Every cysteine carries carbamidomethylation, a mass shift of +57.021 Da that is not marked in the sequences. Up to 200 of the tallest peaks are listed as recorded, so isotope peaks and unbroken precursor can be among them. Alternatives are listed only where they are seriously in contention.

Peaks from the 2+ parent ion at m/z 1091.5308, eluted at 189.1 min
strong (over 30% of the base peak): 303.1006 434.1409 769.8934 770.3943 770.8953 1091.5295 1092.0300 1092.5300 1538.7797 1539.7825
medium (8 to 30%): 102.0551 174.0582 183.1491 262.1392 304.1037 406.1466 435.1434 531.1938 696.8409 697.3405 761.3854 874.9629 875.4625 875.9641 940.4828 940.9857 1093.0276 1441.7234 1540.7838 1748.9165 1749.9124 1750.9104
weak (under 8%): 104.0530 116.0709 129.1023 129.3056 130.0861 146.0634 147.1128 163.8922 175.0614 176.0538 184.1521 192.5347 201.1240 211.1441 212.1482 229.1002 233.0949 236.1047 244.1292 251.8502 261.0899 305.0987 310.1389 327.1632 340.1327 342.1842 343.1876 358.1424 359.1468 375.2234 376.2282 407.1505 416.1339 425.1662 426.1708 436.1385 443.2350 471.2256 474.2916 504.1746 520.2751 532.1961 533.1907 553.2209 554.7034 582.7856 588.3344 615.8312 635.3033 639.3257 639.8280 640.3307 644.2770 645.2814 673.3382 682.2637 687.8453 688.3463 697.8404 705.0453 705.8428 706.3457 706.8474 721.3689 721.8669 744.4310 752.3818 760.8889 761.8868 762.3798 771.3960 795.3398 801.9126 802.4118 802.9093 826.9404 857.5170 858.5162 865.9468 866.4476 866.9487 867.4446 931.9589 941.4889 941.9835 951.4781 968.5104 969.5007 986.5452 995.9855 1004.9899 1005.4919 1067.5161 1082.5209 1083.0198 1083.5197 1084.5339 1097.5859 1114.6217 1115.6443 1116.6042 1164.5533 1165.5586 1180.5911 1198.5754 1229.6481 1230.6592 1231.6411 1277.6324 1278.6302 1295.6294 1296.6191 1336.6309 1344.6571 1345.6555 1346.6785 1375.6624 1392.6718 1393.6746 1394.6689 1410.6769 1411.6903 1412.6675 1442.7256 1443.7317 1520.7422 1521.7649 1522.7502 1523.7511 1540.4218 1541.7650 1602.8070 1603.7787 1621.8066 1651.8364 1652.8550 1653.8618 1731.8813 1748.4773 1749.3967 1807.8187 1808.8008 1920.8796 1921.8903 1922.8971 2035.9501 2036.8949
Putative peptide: [Acetyl]-MEMPLPPDDQELRNVIDK (prob. 99%)
Molecular formula: C93H152N24O32S2; Calculated monoisotopic mass: 2181.0446 Da; Precursor mass error: +1.1 ppm; Cleavages seen: 15 of 17; Protein match: Calcium homeostasis endoplasmic reticulum protein (CHERP, Q8IWX8); Location: 1-18; Organism: Homo sapiens
Fragment matches:
769.8934,y13 2+
770.3943,y13 2+ iso1
1092.0300,parent 2+ iso1
1092.5300,parent 2+ iso2
303.1006,b2
1091.5295,parent 2+
434.1409,b3
1538.7797,y13
770.8953,y13 2+ iso2
1539.7825,y13 iso1
174.0582,b1
531.1938,b4
875.4625,y15 2+ iso1
874.9629,y15 2+
1540.7838,y13 iso2
1749.9124,y15 iso1
1748.9165,y15
1093.0276,parent 2+ iso3
183.1491,internal PL-CO
875.9641,y15 2+ iso2
435.1434,b3 iso1
761.3854,y13-NH3 2+
262.1392,y2
940.9857,y16 2+ iso1
304.1037,b2 iso1
1441.7234,y12
940.4828,y16 2+
102.0551,imm. E
406.1466,a3
1750.9104,y15 iso2
1442.7256,y12 iso1
532.1961,b4 iso1
1114.6217,y9
375.2234,y3
425.1662,internal PPDD
147.1128,y1
146.0634,a1
104.0530,imm. M
211.1441,internal PL
1229.6481,y10
941.4889,y16 2+ iso2
760.8889,y13-H2O 2+
771.3960,y13 2+ iso3
358.1424,internal EMP
761.8868,y13-NH3 2+ iso1
342.1842,internal MPL
1230.6592,y10 iso1
857.5170,y7
1521.7649,y13-NH3
721.3689,y12 2+
1443.7317,y12 iso2
644.2770,b5
130.0861,y1-NH3
310.1389,internal PPD
129.1023,y1-H2O
721.8669,y12 2+ iso1
588.3344,y5
682.2637,internal PPDDQE
175.0614,b1 iso1
407.1505,a3 iso1
340.1327,internal EMP-H2O
1083.0198,parent-H2O 2+ iso1
858.5162,y7 iso1
744.4310,y6
261.0899,internal EM
1082.5209,parent-H2O 2+
1097.5859,y9-NH3
866.4476,y15-NH3 2+
645.2814,b5 iso1
244.1292,y2-H2O
471.2256,internal EMPL
474.2916,y4
416.1339,b3-H2O
2035.9501,b17
426.1708,internal PPDD iso1
1807.8187,b15
1731.8813,y15-NH3
184.1521,internal PL-CO iso1
553.2209,internal PPDDQ
520.2751,internal PLPPD
867.4446,y15-NH3 2+ iso2
359.1468,internal EMP iso1
866.9487,y15-NH3 2+ iso1
941.9835,y16 2+ iso3
376.2282,y3 iso1
635.3033,internal PLPPDD
233.0949,internal EM-CO
343.1876,internal MPL iso1
229.1002,internal MP
212.1482,internal PL iso1

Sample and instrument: Sample species: Homo sapiens. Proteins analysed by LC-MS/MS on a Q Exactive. Recorded for this sample: method: Q Exactive, LC-MS/MS. Peptides were generated by digestion with trypsin. Fragmentation | HCD.